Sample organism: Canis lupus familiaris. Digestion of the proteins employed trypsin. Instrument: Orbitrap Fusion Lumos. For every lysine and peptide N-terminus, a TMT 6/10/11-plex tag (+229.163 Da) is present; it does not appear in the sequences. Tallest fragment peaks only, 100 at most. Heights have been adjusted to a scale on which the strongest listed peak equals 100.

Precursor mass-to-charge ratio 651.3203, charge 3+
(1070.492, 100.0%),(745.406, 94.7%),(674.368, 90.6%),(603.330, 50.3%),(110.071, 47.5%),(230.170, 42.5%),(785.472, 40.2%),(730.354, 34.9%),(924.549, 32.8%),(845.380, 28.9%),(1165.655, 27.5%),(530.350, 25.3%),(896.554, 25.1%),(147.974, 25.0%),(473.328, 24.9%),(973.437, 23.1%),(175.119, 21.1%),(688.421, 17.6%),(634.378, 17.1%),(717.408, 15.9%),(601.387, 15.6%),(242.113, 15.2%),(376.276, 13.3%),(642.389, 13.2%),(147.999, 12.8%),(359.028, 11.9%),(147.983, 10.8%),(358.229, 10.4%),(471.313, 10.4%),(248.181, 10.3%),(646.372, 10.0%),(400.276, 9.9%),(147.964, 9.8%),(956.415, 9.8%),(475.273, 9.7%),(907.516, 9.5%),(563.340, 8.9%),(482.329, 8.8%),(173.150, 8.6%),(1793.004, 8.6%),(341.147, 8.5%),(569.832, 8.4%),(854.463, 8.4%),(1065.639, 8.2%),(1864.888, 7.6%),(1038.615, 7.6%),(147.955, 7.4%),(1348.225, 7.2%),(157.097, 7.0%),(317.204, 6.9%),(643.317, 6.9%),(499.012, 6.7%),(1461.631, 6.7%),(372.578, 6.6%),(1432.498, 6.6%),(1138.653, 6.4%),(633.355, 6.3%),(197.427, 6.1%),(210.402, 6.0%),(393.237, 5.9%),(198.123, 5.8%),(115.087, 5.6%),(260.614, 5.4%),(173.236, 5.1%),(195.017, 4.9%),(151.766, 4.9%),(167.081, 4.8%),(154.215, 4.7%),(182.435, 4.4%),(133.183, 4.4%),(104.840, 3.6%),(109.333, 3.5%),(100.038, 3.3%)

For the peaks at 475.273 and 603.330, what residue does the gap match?
The step is 128.057; glutamine (Q) has residue mass 128.059 and matches it.

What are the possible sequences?
SASQAAHPQDSAFSYR
How sure: very high

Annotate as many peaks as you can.
m/z 110.07: imm(H)
m/z 175.12: y1
m/z 230.17: tag ion
m/z 317.20: b1
m/z 341.15: internal PQD
m/z 475.27: b3
m/z 603.33: b4
m/z 643.32: y5
m/z 646.37: a5
m/z 674.37: b5
m/z 717.41: a6
m/z 730.35: y6
m/z 745.41: b6
m/z 845.38: y7
m/z 956.42: y8-17
m/z 973.44: y8
m/z 1070.49: y9

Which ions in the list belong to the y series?
y1, y5, y6, y7, y8 and y9.

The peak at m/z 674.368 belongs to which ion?
m/z 674.368 = b5; the first 5 residues (SASQA), charge 1+.

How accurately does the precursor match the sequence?
Since the calculated m/z is 651.3202, the error works out to +0.2 ppm.

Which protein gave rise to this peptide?
GTPase-activating protein and VPS9 domain-containing protein 1 (GAPVD1, A0A8C0T942), residues 1112 to 1127; it is shared, with other genes numbering 2.